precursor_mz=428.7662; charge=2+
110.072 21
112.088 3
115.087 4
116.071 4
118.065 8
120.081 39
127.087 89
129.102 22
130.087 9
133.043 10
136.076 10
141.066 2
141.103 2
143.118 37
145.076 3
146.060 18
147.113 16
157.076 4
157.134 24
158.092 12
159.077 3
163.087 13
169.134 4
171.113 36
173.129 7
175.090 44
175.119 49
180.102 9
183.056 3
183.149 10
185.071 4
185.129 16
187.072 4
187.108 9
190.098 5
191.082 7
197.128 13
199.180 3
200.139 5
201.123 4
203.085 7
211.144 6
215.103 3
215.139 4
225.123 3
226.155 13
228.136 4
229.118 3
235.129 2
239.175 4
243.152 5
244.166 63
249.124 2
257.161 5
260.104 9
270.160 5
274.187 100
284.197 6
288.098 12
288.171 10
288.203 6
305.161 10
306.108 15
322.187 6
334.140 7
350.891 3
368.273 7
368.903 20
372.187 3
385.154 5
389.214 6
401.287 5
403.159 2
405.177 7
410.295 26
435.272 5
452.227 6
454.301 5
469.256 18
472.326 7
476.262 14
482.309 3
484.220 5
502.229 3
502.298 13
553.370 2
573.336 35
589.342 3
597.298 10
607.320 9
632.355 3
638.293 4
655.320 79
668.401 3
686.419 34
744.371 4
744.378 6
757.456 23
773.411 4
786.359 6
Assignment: VALALDVR (very high)
Explained intensity: 28%; Bonds covered: 7 of 7; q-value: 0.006; Protein: 5-hydroxytryptamine receptor 3E-like (LOC126912680, A0A9R0EB07); Position in protein: 55-62; Species: Spodoptera frugiperda; Precursor neutral mass: 855.518 Da
What each peak is: 274.187 (y2), 175.119 (y1), 143.118 (a2), 171.113 (b2), 573.336 (y5), 686.419 (y6), 757.456 (y7), 502.298 (y4), 158.092 (y1-17), 389.214 (y3), 284.197 (b3), 257.161 (y2-17), 112.088 (Imm-R-17), 372.187 (y3-17)

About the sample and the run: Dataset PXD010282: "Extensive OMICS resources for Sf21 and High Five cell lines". Species in the dataset: Spodoptera frugiperda and Trichoplusia ni. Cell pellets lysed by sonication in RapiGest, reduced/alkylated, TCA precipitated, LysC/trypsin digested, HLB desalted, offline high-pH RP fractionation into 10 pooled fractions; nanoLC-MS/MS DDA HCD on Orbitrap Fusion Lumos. The digesting enzyme was trypsin. Where isotope peaks gave a fragment's charge, it was converted to its singly charged m/z.